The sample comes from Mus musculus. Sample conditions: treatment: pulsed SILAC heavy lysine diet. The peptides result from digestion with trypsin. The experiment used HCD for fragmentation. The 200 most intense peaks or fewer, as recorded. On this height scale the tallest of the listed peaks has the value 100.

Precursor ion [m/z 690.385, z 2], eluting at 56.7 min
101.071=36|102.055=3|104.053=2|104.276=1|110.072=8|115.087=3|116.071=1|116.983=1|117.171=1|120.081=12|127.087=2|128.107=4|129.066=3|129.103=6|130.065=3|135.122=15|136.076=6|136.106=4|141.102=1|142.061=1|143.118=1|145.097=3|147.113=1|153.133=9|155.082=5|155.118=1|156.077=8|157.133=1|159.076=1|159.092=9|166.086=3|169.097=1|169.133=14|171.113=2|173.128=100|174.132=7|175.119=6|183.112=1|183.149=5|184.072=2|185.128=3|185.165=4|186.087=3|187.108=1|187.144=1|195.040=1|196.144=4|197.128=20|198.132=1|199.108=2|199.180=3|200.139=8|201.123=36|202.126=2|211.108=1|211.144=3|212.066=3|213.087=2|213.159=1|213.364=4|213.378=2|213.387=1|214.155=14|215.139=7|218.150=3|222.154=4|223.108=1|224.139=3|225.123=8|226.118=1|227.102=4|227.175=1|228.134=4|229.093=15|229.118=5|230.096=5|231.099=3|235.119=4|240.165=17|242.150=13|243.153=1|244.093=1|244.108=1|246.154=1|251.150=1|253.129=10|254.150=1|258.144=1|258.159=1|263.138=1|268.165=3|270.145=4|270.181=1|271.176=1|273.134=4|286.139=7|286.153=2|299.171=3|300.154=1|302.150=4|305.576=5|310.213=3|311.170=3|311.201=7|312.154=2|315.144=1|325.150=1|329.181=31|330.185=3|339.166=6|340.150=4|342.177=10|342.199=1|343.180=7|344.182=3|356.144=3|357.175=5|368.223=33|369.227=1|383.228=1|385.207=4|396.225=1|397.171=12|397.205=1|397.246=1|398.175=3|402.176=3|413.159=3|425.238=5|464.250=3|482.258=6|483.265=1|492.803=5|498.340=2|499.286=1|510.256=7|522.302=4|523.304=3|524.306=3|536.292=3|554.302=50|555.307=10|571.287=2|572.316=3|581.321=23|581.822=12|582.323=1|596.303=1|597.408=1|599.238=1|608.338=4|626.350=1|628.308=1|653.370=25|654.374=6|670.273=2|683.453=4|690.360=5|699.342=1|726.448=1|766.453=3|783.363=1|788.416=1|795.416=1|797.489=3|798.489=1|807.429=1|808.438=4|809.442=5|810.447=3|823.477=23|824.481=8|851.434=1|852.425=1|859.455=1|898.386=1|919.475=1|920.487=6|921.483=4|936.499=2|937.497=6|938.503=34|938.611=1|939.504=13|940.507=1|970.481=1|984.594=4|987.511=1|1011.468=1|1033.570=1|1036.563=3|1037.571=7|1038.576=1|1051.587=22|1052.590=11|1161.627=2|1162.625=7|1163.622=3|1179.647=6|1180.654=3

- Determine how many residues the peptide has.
  Length: 13 residues.

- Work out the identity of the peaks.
  153.133 is y_1+ +K[Label:13C(6)], 240.165 is y_2+ +S, 311.201 is y_3+ +A, 368.223 is y_4+ +G, 554.302 is y_5+ +W, 653.370 is y_6+ +V, 766.453 is y_7+ +L, 823.477 is y_8+ +G, 938.503 is y_9+ +D, 1051.587 is y_10+ +L, 1179.647 is y_11+ +Q, 201.123 is b_2+ +SI, 329.181 is b_3+ +Q, 135.122 is y_1-H2O+, 136.106 is y_1-NH3+, 222.154 is y_2-H2O+, 536.292 is y_5-H2O+, 920.487 is y_9-H2O+, 1033.570 is y_10-H2O+, 1161.627 is y_11-H2O+, 1162.625 is y_11-NH3+, 581.321 is y_11-H2O++, 183.112 is b_2-H2O+, 311.170 is b_3-H2O+, 312.154 is b_3-NH3+, 425.238 is b_4-NH3+, 596.303 is b_6-H2O+, 809.442 is b_8-NH3+, 173.128 is a_2+, 129.066 is internal GA, 143.118 is internal GL-CO, 159.076 is internal AS, 171.113 is internal GL, 185.165 is internal LV-CO, 213.159 is internal LV, 214.155 is internal IQ-CO, 229.118 is internal LD, 242.150 is internal IQ, 244.108 is internal WG, 258.159 is internal VW-CO, 270.181 is internal GLV, 286.139 is internal LDG, 286.153 is internal VW, 315.144 is internal WGA, 357.175 is internal QLD, 385.207 is internal DGLV, 402.176 is internal WGAS, 101.071 is imm Q, 159.092 is imm W, 174.132 is a_2+ isotope, 202.126 is b_2+ isotope, 243.153 is internal IQ isotope, 330.185 is b_3+ isotope, 369.227 is y_4+ isotope, 555.307 is y_5+ isotope, 581.822 is y_11-H2O++ isotope, 582.323 is y_11-H2O++ 2nd isotope, 654.374 is y_6+ isotope, 810.447 is b_8-NH3+ isotope, 824.481 is y_8+ isotope, 921.483 is y_9-H2O+ isotope, 939.504 is y_9+ isotope, 940.507 is y_9+ 2nd isotope, 1052.590 is y_10+ isotope, 1163.622 is y_11-NH3+ isotope, 1180.654 is y_11+ isotope

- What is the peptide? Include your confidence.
  SIQLDGLVWGASK[Label:13C(6)], probability 99%

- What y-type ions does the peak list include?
  y1, y2, y3, y4, y5, y6, y7, y8, y9, y10 and y11.

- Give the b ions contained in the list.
  b2 and b3.

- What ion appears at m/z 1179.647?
  Assignment for m/z 1179.647: y_11+, i.e. the last 11 residues (QLDGLVWGASK), charge 1+.

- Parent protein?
  Elongation factor 1-delta (Eef1d, P57776), residues 220 to 232.